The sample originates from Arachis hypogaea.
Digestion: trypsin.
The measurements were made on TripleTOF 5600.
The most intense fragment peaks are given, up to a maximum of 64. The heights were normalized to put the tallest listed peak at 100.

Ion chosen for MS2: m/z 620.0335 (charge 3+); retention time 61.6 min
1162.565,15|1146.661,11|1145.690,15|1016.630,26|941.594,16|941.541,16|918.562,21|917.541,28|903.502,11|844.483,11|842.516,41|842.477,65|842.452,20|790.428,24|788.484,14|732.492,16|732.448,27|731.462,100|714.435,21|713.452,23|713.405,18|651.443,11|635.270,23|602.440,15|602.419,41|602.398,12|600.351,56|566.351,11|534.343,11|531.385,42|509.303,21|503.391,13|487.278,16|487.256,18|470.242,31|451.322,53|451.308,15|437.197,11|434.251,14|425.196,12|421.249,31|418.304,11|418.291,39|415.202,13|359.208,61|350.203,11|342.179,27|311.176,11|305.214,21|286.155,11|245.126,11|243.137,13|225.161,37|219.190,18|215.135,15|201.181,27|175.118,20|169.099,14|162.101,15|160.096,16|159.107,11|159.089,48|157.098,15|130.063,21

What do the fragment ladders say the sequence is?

From precursor m/z 620.0335 and charge 3+, the neutral mass comes to 1857.079 Da.

y ladder from the C-terminus, baseline water + proton = 19.018:
y1 175.118: +156.100 = R
y3 359.208: +184.090 = perhaps P + S (order unknown)
y4 487.256: +128.048 = Q
y5 600.351: +113.095 = L/I
y7 842.477: +242.126 = perhaps E + L/I (order unknown)
y8 941.541: +99.064 = V
Difference between MH+ and the last y ion: 916.54 = a gap that this step does not resolve

b series, N-terminal residue first, counted from a proton (1.007):
b1 418.291: +417.284 = L/I with the terminal +304.21
b2 531.385: +113.094 = L/I
b3 602.419: +71.034 = A
b4 731.462: +129.043 = E
b5 917.541: +186.079 = W

So far the sequence reads [iTRAQ8plex]-LLAEWV{242.126}LQ{184.090}R, with masses in place of the unread parts. L = Leu or Ile.

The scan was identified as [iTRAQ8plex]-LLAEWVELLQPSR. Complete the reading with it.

EL accounts for the 242.126 gap (calc. 242.127).
PS accounts for the 184.090 gap (calc. 184.085).
Total: 1857.067 Da calculated, 1857.079 Da from the precursor.

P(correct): 99%
Fragment annotation:
ion	m/z
imm(W)	159.089
y1	175.118
internal EL	243.137
y2-NH3	245.126
internal WV	286.155
whole tag	305.214
y3-NH3	342.179
y3	359.208
b1	418.291
y4-NH3	470.242
y4	487.256
a2	503.391
b2	531.385
y5	600.351
b3	602.419
b4-H2O	713.452
b4	731.462
y7	842.477
b5	917.541
y8	941.541